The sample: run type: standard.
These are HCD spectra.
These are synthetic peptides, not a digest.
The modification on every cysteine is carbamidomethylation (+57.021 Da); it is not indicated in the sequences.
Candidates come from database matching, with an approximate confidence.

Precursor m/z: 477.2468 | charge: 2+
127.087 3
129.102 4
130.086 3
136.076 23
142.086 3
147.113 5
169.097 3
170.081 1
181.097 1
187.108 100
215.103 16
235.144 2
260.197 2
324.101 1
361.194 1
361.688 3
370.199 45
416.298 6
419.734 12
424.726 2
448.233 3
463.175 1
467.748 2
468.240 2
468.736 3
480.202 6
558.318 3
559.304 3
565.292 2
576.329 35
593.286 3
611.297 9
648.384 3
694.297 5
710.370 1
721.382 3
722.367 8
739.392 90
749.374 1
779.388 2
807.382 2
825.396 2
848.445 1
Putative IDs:
#1 DVYCRLK: 99%
Bond coverage: 6 of 6
Measured neutral mass: 952.479 Da
Residues whose order the peaks leave open: none
Fragment annotation:
* 187.108 = a2
* 739.392 = y5
* 370.199 = y5^2+
* 576.329 = y4
* 136.076 = imm. Y
* 215.103 = b2
* 419.734 = y6^2+
* 722.367 = y5-17
* 416.298 = y3
* 480.202 = int(YCR)
* 694.297 = b5
* 147.113 = y1
* 129.102 = y1-18
* 559.304 = y4-17
* 593.286 = int(YCRL)
* 130.086 = y1-17
* 361.688 = y5-17^2+
* 558.318 = y4-18
* 468.736 = p-17^2+
* 807.382 = b6
* 468.240 = p-18^2+
* 779.388 = a6
* 260.197 = y2
* 324.101 = int(YC)